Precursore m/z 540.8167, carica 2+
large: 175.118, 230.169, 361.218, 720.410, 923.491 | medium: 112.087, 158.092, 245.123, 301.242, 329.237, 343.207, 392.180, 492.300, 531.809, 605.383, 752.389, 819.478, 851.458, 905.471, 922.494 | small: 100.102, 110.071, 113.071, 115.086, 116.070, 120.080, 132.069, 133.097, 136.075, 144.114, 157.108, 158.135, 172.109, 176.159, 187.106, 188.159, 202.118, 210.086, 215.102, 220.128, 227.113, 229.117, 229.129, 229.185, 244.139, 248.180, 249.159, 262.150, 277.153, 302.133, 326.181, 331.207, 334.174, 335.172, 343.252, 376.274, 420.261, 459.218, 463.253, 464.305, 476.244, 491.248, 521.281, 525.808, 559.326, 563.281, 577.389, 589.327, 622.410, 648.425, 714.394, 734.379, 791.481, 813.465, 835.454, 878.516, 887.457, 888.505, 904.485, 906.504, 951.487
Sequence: (+229.16)-VYIDVSR
Confidence: 0.99
Not ruled out: none
Calculated mass: 1079.6178 Da | Precursor error: +1.0 ppm | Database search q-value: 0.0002 | Protein: EGF-like domain-containing protein (NEMVEDRAFT_v1g216821, A7SSL3) | Species: Nematostella vectensis | Order not fixed by the main ion series: none
Identified fragments:
112.087,Imm-R-NH3
136.075,Imm-Y
157.108,y1-H2O+
158.092,y1-NH3+
175.118,y1+
187.106,int. VS
215.102,int. DV
229.117,int. ID
230.169,cleaved tag
244.139,y2-H2O+
245.123,y2-NH3+
249.159,int. YI-CO
262.150,y2+
277.153,int. YI
301.242,a1+
302.133,int. DVS
329.237,b1+
343.207,y3-H2O+
361.218,y3+
392.180,int. YID
459.218,y4-NH3+
464.305,a2+
476.244,y4+
491.248,int. YIDV
492.300,b2+
531.809,precursor-H2O++
577.389,a3+
589.327,y5+
605.383,b3+
720.410,b4+
734.379,y6-H2O+
752.389,y6+
791.481,a5+
819.478,b5+
878.516,a6+
888.505,b6-H2O+
906.504,b6+

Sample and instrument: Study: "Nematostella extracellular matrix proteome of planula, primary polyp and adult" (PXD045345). Source organism: Nematostella vectensis. Experimental condition: material: decellularized mesoglea (extracellular matrix). The proteins had been digested by trypsin. Measurements were performed with Q Exactive as the instrument.